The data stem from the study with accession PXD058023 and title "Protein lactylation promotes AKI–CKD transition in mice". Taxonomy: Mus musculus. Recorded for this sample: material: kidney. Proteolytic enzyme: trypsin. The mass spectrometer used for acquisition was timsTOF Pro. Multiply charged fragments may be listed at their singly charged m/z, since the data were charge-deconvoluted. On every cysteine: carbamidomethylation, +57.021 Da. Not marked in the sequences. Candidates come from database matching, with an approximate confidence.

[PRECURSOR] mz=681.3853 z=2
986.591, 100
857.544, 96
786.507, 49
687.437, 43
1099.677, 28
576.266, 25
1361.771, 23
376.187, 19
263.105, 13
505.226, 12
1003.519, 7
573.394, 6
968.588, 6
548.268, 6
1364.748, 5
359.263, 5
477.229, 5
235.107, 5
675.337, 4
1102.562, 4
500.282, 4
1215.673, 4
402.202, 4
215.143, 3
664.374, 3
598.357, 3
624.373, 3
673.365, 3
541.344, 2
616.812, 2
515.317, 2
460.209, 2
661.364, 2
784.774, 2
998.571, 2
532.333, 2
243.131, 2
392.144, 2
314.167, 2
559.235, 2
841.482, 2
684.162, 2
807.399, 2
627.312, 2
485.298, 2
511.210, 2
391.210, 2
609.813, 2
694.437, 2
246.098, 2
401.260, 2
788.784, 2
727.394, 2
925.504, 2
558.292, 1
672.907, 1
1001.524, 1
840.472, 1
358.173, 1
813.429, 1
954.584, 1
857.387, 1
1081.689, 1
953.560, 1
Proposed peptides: {"DFLEAVNK(+86.04)VIK": "90%"}
Modified residues: hydroxyisobutyrylation on K8
Molecular formula: C63H104N14O19
Calculated monoisotopic mass: 1360.7602 Da
Share of listed intensity explained: 83%
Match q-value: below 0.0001
Protein: 26S proteasome regulatory subunit 7 (Psmc2, P46471)
Location: 408-418
Species: Mus musculus
Peak annotations:
mz,ion
359.263,y3
573.394,y4
687.437,y5
786.507,y6
857.544,y7
986.591,y8
1099.677,y9
263.105,b2
376.187,b3
505.226,b4
576.266,b5
675.337,b6
1003.519,b8
1102.562,b9
1215.673,b10
968.588,y8-18
541.344,y9-18^2
358.173,b3-18
235.107,a2
548.268,a5
1361.771,parent